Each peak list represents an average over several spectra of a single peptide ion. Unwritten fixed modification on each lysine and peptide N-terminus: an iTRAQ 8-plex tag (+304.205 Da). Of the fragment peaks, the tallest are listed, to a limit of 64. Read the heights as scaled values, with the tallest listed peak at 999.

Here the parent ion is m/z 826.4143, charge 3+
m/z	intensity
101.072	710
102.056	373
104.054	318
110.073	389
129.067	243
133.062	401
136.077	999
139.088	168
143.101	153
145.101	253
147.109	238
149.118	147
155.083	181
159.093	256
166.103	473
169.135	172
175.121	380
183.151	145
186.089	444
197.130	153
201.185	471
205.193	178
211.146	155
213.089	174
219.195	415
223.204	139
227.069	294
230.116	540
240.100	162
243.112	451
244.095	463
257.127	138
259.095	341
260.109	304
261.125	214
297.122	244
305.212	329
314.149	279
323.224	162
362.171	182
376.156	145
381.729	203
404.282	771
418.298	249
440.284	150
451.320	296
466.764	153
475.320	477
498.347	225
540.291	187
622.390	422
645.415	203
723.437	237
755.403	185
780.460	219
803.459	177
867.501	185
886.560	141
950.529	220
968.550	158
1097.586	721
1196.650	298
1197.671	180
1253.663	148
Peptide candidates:
#1 VAFTGSTEVGQQIMQYATQN | 99%
Formula: C100[13C]7H169N28[15N]O36S; Theoretical neutral mass: 2476.2211 Da; Share of listed intensity explained: 47%; Organism: Escherichia coli; Order not fixed by the main ion series: Q11-A17
Interpreted peaks: {"Y immonium": 136.077, "b1": 404.282, "b8": 1097.586, "Q immonium": 101.072, "b2": 475.320, "y2-NH3": 244.095, "y2-H2O": 243.112, "b3": 622.390, "y1": 133.062, "E immonium": 102.056, "intact tag": 305.212, "M immonium": 104.054, "b9": 1196.650, "int. GQQ": 314.149, "b4": 723.437, "b7-H2O": 950.529, "b5": 780.460, "y2": 261.125, "b6": 867.501, "y3": 362.171, "b9 M+1": 1197.671, "b7": 968.550, "b10": 1253.663}

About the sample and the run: Sample: Escherichia coli. These are HCD spectra.